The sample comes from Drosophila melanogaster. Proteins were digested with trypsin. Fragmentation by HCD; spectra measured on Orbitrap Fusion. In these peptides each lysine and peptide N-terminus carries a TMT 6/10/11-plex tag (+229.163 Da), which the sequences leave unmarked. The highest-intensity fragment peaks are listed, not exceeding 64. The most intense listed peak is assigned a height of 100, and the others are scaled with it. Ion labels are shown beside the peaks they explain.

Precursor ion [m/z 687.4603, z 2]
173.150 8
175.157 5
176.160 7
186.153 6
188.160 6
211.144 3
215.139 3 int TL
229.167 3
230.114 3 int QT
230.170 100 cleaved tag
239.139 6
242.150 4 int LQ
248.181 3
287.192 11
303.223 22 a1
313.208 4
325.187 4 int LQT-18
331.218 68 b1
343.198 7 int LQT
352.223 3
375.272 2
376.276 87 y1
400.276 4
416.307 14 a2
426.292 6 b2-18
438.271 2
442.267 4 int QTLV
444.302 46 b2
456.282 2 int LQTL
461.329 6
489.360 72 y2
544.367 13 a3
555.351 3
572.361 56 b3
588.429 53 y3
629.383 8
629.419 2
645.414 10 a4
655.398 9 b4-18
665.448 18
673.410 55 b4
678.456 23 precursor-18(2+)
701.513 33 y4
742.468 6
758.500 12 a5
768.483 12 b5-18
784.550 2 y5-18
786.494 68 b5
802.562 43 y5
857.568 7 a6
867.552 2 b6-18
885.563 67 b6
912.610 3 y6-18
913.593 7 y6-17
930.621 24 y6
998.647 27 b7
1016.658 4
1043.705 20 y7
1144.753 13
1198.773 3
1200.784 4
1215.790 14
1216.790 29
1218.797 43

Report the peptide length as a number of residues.
Residues: 8.

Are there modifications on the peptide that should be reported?
None to report.

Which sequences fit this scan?
1. TLQTLVIK (confidence 0.99)

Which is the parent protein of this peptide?
MIP06286p (C1C535), residues 107 to 114; the same sequence is also encoded elsewhere (other genes: 1).